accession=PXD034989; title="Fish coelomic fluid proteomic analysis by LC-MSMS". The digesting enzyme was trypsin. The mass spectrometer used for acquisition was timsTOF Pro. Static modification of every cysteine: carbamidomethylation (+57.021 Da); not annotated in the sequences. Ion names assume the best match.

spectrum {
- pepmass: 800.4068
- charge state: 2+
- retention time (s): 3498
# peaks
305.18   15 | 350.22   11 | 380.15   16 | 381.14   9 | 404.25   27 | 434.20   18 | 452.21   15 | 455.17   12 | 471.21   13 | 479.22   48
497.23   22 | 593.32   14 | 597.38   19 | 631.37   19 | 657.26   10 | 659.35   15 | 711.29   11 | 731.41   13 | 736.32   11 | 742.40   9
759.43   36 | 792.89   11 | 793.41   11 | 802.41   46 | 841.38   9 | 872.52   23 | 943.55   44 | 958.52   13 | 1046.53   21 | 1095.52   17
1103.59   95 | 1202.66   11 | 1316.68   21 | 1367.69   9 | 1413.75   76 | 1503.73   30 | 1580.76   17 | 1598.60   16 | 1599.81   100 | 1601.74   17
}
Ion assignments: y_3 +GTK = 305.18, y_4 +V = 404.25, y_6 +QV = 631.37, y_7 +Q = 759.43, y_8 +L = 872.52, y_9 +A = 943.55, y_10 +C = 1103.59, y_11 +V = 1202.66, y_12 +N = 1316.68, y_13 +P = 1413.75, b_5 = 497.23, b_6 +C = 657.26, b_8 +AL = 841.38, y_7-NH3 = 742.40, y_11-NH3²⁺ = 593.32, b_4-H2O = 380.15, b_4-NH3 = 381.14, b_5-H2O = 479.22, b_7-NH3 = 711.29, prec = 1599.81
Candidate sequences:
- EGPNVCALQQVVGTK 0.99
Modifications: only the fixed ones | Chemical formula: C67H114N20O23S | Precursor mass error: -6.0 ppm | Matched intensity: 65% | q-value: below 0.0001 | Measured neutral mass: 1598.799 Da | Order not shown by the fragments: E1-G2, Q10-V11, G13-K15